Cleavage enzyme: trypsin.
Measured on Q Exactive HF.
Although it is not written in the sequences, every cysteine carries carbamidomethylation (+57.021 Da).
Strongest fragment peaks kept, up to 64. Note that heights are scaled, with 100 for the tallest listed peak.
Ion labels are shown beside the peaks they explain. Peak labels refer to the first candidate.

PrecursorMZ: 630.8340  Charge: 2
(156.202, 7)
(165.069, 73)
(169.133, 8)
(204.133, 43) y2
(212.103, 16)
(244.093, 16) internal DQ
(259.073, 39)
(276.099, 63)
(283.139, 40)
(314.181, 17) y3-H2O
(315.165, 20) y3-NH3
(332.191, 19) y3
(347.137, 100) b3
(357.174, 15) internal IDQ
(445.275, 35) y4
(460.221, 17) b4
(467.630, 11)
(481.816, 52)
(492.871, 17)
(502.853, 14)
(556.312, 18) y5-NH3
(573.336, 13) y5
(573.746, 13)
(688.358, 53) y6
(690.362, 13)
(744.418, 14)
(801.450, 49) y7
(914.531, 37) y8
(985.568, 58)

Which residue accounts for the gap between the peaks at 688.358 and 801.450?
The gap equals 113.092 and corresponds to leucine or isoleucine (L/I), which has a residue mass of 113.084.

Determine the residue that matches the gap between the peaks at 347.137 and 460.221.
A difference of 113.084 is observed; it matches leucine or isoleucine (L/I), residue mass 113.084.

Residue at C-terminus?
The residue is lysine (K).

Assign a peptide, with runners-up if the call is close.
1) MQSLIDQLQGK: fairly high

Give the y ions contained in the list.
y2, y3, y4, y5, y6, y7 and y8.

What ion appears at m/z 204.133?
The ion y2 gives the peak at m/z 204.133; it corresponds to the last 2 residues (GK), charge 1+.

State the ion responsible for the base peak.
m/z 347.137 is identified as b3, representing the first 3 residues (MQS), charge 1+.

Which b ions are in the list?
b3 and b4.